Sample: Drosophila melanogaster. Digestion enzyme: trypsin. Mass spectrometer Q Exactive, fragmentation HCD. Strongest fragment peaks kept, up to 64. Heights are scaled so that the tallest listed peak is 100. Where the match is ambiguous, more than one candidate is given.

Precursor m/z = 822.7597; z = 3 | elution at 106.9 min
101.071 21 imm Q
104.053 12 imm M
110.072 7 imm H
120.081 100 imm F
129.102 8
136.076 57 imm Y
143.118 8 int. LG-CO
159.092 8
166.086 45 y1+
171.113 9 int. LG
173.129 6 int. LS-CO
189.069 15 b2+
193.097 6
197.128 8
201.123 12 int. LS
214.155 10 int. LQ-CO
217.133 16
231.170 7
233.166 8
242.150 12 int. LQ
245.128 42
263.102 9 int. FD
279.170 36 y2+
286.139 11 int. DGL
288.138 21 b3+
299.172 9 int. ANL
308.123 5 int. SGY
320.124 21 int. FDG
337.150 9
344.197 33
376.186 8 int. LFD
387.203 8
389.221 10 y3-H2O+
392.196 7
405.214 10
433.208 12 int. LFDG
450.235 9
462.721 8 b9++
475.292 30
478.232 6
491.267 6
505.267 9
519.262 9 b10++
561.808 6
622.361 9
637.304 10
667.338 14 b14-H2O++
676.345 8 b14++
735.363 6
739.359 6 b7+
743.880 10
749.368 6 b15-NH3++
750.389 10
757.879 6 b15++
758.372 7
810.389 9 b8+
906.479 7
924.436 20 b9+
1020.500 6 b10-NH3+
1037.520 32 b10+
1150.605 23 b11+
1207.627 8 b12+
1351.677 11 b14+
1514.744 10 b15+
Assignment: MGVLSNHANLLGSGYLFDGLQLF (0.90)
PTMs: none; Monoisotopic mass: 2465.2413 Da; Matched intensity: 68%; Bond coverage: 12 of 22; Source protein: Protein piwi (piwi, Q9VKM1); Location: 132-154; Termini: one end was not made by the enzyme